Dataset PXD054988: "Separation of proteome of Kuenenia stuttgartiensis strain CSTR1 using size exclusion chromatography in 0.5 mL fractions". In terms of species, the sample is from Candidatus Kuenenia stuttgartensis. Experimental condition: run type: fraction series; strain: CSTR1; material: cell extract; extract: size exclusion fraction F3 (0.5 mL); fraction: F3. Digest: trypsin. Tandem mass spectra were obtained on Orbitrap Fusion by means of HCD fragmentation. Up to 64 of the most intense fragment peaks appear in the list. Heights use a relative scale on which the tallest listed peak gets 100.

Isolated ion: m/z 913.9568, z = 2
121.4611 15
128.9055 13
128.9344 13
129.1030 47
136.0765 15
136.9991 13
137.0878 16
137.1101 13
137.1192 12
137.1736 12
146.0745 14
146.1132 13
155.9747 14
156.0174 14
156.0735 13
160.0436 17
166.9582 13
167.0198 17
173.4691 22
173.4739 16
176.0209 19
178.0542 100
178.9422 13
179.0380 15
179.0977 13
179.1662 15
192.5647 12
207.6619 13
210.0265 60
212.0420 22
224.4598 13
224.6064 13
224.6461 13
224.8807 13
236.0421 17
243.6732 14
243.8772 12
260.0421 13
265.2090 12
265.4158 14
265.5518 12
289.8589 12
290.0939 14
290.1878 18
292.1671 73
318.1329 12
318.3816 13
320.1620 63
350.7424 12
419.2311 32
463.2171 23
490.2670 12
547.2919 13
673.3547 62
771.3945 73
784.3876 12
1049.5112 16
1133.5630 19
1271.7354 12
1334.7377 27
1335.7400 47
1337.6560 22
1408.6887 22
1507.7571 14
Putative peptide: [Carbamidomethyl]-VYVAGFGQFQPISDNK, 35%
Observed mass: 1825.899 Da
Matched peaks: 129.1030 (a1); 136.0765 (Y immonium); 292.1671 (a2); 320.1620 (b2); 419.2311 (b3); 463.2171 (y4); 490.2670 (b4); 547.2919 (b5); 673.3547 (y6); 784.3876 (y7-17); 1133.5630 (y10); 1337.6560 (y12); 1408.6887 (y13); 1507.7571 (y14)